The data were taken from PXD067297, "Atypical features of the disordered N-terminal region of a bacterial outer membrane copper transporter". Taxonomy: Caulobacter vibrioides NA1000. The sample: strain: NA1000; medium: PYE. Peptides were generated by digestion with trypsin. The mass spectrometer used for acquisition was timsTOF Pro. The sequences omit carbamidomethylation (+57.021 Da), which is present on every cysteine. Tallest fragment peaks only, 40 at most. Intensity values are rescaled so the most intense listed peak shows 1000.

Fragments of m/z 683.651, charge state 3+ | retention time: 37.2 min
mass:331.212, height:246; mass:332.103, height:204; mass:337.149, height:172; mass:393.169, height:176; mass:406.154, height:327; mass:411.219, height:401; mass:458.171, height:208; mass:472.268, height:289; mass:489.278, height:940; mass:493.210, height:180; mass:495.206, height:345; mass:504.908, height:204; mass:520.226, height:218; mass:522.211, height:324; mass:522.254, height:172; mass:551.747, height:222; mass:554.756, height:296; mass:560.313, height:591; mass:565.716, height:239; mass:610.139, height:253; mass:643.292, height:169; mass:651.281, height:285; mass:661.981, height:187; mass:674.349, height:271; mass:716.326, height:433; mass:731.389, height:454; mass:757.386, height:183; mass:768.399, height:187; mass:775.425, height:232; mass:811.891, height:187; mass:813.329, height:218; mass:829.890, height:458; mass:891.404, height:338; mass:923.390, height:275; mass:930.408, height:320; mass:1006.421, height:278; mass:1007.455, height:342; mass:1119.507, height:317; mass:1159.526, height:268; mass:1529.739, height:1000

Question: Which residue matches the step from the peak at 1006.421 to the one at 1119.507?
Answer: The residue matching the gap of 113.086 is leucine or isoleucine (L/I), residue mass 113.084.

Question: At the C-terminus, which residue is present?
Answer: Residue: arginine (R).

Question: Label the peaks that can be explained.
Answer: 331.212 y(3), 332.103 internal CGN, 411.219 internal PVDV, 489.278 y(5), 495.206 y(10)-NH3²⁺, 551.747 y(11)-NH3²⁺, 560.313 y(6), 674.349 y(7), 716.326 b(7), 731.389 y(8), 813.329 b(8)-H2O, 829.890 y(16)²⁺, 891.404 y(9), 930.408 b(9), 1006.421 y(10), 1119.507 y(11), 1529.739 y(15)

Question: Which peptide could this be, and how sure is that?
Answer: GGFEEPVDVIDCGNAGTGVR
Estimated probability: 0.99